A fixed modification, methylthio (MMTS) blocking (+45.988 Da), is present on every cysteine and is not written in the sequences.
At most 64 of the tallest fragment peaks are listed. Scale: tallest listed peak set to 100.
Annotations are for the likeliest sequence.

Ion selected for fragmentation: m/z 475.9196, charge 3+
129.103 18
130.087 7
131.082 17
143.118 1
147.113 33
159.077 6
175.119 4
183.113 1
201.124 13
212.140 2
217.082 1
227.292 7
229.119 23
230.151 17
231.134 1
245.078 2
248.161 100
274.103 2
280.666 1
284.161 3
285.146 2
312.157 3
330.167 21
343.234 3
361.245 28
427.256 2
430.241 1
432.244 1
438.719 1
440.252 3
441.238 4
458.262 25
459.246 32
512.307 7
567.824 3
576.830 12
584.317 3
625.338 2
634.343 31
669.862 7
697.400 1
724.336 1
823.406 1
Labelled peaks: [(131.082, "a2"), (159.077, "b2"), (175.119, "y1"), (274.103, "b3"), (427.256, "y8++"), (430.241, "y4"), (512.307, "y10++"), (567.824, "y11-H2O++"), (576.830, "y11++"), (584.317, "y6"), (625.338, "y12-H2O++"), (634.343, "y12++"), (669.862, "y13++"), (697.400, "y7")]
Best match: SADEAVRIGPPSAR (prob. 99%)
Molecular formula: C59H100N20O21
Theoretical neutral mass: 1424.7372 Da
Precursor error: -0.2 ppm
Intensity explained: 21%
Bond coverage: 9 of 13

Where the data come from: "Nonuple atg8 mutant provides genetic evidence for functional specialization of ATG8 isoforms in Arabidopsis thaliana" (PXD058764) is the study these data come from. Species sampled: Arabidopsis thaliana. The sample: strain: Col-0; material: seedlings, 7-day-old; extract: streptavidin pull-down of biotinylated proteins, on-bead trypsin digest. Cleavage enzyme: trypsin. Spectra were acquired by HCD fragmentation; the instrument was Orbitrap Exploris 480.